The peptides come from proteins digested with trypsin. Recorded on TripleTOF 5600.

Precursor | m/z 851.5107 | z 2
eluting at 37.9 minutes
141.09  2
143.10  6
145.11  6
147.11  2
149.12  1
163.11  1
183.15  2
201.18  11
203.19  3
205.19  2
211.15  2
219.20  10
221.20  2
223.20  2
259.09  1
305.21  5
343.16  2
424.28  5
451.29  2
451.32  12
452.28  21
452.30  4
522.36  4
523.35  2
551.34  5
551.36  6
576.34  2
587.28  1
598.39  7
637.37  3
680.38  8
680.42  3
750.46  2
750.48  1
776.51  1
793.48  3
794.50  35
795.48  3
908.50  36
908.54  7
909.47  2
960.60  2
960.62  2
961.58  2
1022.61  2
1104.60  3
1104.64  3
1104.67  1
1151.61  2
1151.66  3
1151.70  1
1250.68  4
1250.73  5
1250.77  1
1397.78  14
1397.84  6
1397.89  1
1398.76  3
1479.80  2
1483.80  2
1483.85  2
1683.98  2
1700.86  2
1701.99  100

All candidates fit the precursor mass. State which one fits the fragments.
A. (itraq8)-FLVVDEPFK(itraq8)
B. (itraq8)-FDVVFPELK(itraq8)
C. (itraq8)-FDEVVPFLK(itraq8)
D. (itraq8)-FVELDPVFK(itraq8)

Result: D, (itraq8)-FVELDPVFK(itraq8).

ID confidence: firm, 99%
Fragment ions: a1 424.28; y1 451.32; b1 452.28; a2 523.35; b2 551.36; y7++ 576.34; y2 598.39; b3 680.38; y3-NH3 680.42; b4 793.48; y4 794.50; b5 908.50; y6 1022.61; b7 1104.64; y7 1151.66; y8 1250.73